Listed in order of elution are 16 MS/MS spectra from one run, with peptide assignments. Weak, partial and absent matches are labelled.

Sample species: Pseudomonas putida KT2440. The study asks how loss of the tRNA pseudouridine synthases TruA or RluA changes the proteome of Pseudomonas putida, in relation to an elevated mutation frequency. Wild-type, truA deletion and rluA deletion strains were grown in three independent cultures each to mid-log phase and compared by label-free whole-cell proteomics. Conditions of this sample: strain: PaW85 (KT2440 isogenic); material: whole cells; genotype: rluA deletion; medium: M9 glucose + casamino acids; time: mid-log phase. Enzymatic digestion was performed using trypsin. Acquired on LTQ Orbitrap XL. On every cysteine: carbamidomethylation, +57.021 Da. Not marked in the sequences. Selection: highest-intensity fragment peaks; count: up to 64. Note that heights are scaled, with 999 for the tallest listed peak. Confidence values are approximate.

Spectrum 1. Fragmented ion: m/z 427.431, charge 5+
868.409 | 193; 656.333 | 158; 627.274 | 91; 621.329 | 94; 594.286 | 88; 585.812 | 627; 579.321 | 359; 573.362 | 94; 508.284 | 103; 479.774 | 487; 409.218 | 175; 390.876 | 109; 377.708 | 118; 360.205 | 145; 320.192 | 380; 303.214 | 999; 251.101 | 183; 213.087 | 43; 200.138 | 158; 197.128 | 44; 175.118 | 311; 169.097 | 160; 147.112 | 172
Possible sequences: {"VTHAVAVDPAPDLRAEADKR via the M+2 peak": "90%"}
Elemental formula: C91H151N29O30; Calculated mass: 2130.1182 Da; Protein's organism: Pseudomonas putida
Annotated peaks: 175.118 y1; 303.214 y2; 479.774 y8^2+; 585.812 y10^2+; 390.876 y10^3+; 621.329 y11^2+; 409.218 b4; 508.284 b5; 579.321 b6; 169.097 internal PA; 213.087 internal DP

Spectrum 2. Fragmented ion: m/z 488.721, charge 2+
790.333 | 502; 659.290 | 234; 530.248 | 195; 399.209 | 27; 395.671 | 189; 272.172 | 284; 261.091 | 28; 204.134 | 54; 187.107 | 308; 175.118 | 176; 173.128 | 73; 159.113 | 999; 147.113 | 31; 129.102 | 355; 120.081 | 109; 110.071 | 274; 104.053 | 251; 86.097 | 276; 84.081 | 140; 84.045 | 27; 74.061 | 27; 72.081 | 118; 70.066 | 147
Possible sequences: {"SVMEMSHR": "99%"}
Elemental formula: C38H65N13O13S2; Calculated mass: 975.4266 Da; Protein's organism: Pseudomonas putida
Annotated peaks: 175.118 y1; 399.209 y3; 530.248 y4; 659.290 y5; 790.333 y6; 395.671 y6^2+; 187.107 b2; 159.113 a2; 261.091 internal ME; 72.081 imm(V); 84.045 imm(E-H2O); 104.053 imm(M); 110.071 imm(H)

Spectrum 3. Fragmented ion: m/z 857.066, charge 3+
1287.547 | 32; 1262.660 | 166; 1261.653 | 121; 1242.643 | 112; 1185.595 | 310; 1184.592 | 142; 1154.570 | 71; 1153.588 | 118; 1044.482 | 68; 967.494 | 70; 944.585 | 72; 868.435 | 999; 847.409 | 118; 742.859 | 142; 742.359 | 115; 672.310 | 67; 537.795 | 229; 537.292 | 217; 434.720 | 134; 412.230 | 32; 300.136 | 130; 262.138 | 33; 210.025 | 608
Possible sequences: {"EQTWRDEVNEQGEVPVMEHAGK via the M+1 peak": "90%"}
Elemental formula: C108H166N32O39S; Calculated mass: 2567.1711 Da; Protein's organism: Pseudomonas putida
Annotated peaks: 412.230 y4; 672.310 y6; 868.435 y8; 434.720 y8^2+; 967.494 y9; 1153.588 y11; 1044.482 b8; 1287.547 b10; 262.138 y5-H2O^2+

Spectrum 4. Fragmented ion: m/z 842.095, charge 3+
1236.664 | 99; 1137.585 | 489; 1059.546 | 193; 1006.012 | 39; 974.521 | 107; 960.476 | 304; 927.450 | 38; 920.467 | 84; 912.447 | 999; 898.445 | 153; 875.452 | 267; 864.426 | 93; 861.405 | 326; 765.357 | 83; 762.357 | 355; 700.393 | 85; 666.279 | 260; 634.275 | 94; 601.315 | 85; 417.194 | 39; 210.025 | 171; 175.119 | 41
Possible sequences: {"VTSEVLAPPANNGDVVVVQTQDDR via the M+1 peak": "90%"}
Elemental formula: C106H175N31O40; Calculated mass: 2522.2613 Da; Protein's organism: Pseudomonas putida
Annotated peaks: 175.119 y1; 634.275 y5; 861.405 y7; 960.476 y8; 1059.546 y9; 912.447 y17^2+; 417.194 b4; 700.393 b7

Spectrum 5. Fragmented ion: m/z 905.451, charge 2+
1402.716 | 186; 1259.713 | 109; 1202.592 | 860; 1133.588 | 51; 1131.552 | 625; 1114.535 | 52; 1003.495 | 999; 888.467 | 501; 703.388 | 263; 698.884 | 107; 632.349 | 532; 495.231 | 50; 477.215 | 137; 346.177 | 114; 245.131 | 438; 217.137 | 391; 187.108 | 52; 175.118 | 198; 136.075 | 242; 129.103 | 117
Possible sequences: {"MLYSLAQN[Deamidated]GQAPAAFAR": "99%"}
Elemental formula: C80H124N22O24S; Calculated mass: 1808.8880 Da; Protein's organism: Pseudomonas putida
Annotated peaks: 175.118 y1; 632.349 y6; 703.388 y7; 888.467 y9; 1003.495 y10; 1131.552 y11; 1202.592 y12; 1402.716 y14; 245.131 b2; 495.231 b4; 1114.535 y11-NH3; 477.215 b4-H2O; 217.137 a2; 136.075 imm(Y)

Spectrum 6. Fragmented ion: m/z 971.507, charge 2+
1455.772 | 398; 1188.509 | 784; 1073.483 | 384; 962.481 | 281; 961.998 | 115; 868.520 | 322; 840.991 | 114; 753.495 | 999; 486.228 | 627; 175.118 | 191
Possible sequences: {"VRDDGSGISADDLPLALAR via the M+1 peak": "50%", "VRDDGSGIASDDLPLALAR via the M+1 peak": "10%", "something else": "40%"}
The fragments do not clearly separate these candidates.
Annotated peaks (first sequence): 175.118 y1; 753.495 y7; 868.520 y8; 1455.772 y15; 486.228 b4; 1073.483 b11; 1188.509 b12; 961.998 parent-H2O^2+; 962.481 parent-NH3^2+

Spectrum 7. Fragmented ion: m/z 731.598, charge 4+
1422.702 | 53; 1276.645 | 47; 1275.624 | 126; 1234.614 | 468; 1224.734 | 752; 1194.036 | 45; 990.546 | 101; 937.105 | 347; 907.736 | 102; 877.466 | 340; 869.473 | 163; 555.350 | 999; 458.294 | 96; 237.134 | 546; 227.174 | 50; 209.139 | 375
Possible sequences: {"IAQSHPM[Oxidation]GYSQFHFGYWGEQPPTLK via the M+1 peak": "90%"}
Elemental formula: C136H188N34O37S; Calculated mass: 2921.3595 Da; Protein's organism: Pseudomonas putida
Annotated peaks: 458.294 y4; 555.350 y5; 869.473 y8; 1275.624 y11; 1422.702 y12; 937.105 y24^3+

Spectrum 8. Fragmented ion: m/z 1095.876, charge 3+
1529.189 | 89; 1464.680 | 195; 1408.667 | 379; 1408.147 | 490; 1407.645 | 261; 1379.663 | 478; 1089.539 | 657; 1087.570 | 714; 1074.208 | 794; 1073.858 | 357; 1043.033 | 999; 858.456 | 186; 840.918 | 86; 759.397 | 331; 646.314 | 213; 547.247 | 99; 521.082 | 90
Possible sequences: {"KVEISESGDSSFIKGDQM[Oxidation]ELTQVLVENER via the M+2 peak": "85%", "something else": "15%"}
Elemental formula: C138H227N37O53S; Calculated mass: 3282.5926 Da; Protein's organism: Pseudomonas putida
Annotated peaks: 547.247 y4; 646.314 y5; 759.397 y6; 858.456 y7; 1087.570 y9; 1407.645 y25^2+; 1379.663 b13; 1089.539 parent-NH3^3+; 1408.147 y25^2+ 13C

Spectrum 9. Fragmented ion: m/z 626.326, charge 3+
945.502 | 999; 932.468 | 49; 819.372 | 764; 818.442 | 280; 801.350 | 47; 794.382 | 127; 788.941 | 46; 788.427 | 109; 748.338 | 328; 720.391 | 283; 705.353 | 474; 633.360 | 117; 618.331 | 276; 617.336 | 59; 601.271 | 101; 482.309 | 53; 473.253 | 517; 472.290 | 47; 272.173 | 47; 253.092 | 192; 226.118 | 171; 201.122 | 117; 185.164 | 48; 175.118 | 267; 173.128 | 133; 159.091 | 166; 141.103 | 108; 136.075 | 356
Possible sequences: {"THAGSFFALPQSPQ[Deamidated]LFK": "85%", "something else": "15%"}
Elemental formula: C89H129N21O24; Calculated mass: 1875.9519 Da; Protein's organism: Pseudomonas putida
Annotated peaks: 633.360 y5; 720.391 y6; 945.502 y8; 473.253 y8^2+; 601.271 b6; 748.338 b7; 819.372 b8; 932.468 b9; 226.118 internal PQ

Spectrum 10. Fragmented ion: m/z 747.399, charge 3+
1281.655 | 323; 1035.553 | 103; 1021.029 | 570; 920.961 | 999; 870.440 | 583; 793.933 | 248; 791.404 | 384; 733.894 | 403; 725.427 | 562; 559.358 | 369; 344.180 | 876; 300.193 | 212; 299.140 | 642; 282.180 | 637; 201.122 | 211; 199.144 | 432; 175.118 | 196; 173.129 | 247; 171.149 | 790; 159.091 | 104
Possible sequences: {"VVTVTGTN[Deamidated]GKGSTCAFVASLLR via the M+1 peak": "90%"}
Elemental formula: C96H163N27O32S; Calculated mass: 2238.1678 Da; Protein's organism: Pseudomonas putida
Annotated peaks: 175.118 y1; 559.358 y5; 1281.655 y12; 733.894 y14^2+; 791.404 y15^2+; 870.440 y17^2+; 920.961 y18^2+; 1021.029 y20^2+; 199.144 b2; 300.193 b3; 282.180 b3-H2O; 171.149 a2; 173.129 internal VT-CO; 201.122 internal VT

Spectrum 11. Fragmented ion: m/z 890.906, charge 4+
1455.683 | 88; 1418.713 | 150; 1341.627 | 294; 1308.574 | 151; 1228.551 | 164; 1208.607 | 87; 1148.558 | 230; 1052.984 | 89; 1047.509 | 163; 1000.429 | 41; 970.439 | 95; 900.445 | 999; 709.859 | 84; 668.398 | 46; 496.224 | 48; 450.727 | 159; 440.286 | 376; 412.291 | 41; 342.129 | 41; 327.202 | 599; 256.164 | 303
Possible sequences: {"ETEVKFDTSKLEAGGDYSFFCTFPGHISMMK via the M+1 peak": "60%", "something else": "40%"}
Annotated peaks: 496.224 y4; 900.445 y8; 450.727 y8^2+; 1047.509 y9; 1148.558 y10; 1308.574 y11; 1455.683 y12; 1052.984 b19^2+; 342.129 b3-H2O; 970.439 b18-H2O^2+

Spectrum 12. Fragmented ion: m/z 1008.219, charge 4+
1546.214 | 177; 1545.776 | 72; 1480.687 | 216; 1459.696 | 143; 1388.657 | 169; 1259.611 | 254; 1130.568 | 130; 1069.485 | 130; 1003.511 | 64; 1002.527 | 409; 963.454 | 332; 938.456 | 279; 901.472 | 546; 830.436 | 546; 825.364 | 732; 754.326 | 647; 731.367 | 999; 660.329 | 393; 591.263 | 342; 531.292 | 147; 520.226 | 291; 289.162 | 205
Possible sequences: {"ASLETM[Oxidation]LASLNGNVYYARPKFCTDNGAMIAYAGCQR": "25%", "ASLEDMLGSIKGNVYYARPQFCTDN[Deamidated]GAMIAYAGCQR via the M+1 peak": "15%", "ASLEDMLGSIKGNVYYARPQFCTDNGAMIAYAGCQR via the M+2 peak": "15%", "something else": "45%"}
Annotated peaks (first sequence): 520.226 y4; 591.263 y5; 754.326 y6; 825.364 y7; 1069.485 y9

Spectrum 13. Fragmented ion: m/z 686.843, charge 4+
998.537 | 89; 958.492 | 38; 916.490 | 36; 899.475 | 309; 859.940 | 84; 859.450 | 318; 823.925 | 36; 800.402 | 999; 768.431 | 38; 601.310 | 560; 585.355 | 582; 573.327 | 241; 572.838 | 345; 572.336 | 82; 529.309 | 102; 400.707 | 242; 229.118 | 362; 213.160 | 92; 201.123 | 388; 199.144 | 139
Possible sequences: {"VVLSGGPTGIMQSCMDLVVPYIHDR": "45%", "VVLSGGPTGIM[Oxidation]QACMDLVVPYIHDR": "15%", "something else": "40%"}
The fragments do not clearly separate these candidates.
Annotated peaks (first sequence): 800.402 y6; 400.707 y6^2+; 899.475 y7; 998.537 y8; 199.144 b2; 768.431 b9

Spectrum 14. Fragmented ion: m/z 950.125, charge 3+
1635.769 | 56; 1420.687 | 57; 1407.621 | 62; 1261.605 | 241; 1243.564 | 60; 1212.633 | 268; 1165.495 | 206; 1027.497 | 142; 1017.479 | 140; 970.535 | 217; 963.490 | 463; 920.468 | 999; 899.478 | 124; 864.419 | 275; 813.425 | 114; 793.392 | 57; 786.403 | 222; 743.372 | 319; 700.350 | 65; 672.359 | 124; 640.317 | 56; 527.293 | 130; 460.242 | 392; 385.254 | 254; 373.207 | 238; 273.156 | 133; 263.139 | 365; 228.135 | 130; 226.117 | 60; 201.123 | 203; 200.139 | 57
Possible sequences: {"GSVDLVEIPTADETNDNIVAFWSPEK via the M+2 peak": "60%", "GSVDLVEIPTADETN[Deamidated]DNIVAFWSPEK via the M+1 peak": "20%", "GSVDLVEIPTADETNDN[Deamidated]IVAFWSPEK via the M+1 peak": "10%"}
Deamidation and a 13C precursor both add about 1 Da.
Protein's organism: Pseudomonas putida
Annotated peaks (first sequence): 373.207 y3; 460.242 y4; 793.392 y6; 864.419 y7; 963.490 y8; 1017.479 y18^2+; 700.350 b7; 813.425 b8; 226.117 b3-H2O; 672.359 a7

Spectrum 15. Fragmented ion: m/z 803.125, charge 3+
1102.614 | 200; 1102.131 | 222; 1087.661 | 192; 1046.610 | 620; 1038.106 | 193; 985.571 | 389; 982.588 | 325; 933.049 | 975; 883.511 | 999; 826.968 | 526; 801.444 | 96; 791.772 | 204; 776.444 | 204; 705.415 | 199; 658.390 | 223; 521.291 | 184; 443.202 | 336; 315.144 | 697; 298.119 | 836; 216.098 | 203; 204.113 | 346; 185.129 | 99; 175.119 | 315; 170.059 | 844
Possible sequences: {"WQQVVLTAGAQHGLLVAISSLSK via the M+1 peak": "90%"}
Elemental formula: C109H180N30O31; Calculated mass: 2405.3431 Da; Protein's organism: Pseudomonas putida
Annotated peaks: 521.291 y5; 705.415 y7; 1087.661 y11; 776.444 y16^2+; 826.968 y17^2+; 883.511 y18^2+; 933.049 y19^2+; 982.588 y20^2+; 1046.610 y21^2+; 315.144 b2; 443.202 b3; 1038.106 y21-NH3^2+; 1102.131 y22-NH3^2+; 298.119 b2-NH3; 185.129 internal AI

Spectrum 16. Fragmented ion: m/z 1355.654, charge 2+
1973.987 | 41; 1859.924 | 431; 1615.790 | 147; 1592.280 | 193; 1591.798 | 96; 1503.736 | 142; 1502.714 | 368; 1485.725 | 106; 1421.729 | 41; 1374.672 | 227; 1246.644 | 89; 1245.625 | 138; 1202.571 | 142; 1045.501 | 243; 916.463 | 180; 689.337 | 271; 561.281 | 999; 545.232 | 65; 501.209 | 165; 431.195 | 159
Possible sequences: {"AAYPFADNPFLQETVENLQPAMSR via the M+1 peak": "90%"}
Elemental formula: C121H181N31O38S; Calculated mass: 2708.2905 Da; Protein's organism: Pseudomonas putida
Annotated peaks: 561.281 y5; 689.337 y6; 916.463 y8; 1045.501 y9; 1245.625 y11; 1374.672 y12; 1502.714 y13; 1615.790 y14; 1859.924 y16; 1973.987 y17; 1202.571 y21^2+; 1485.725 y13-NH3; 545.232 internal PFADN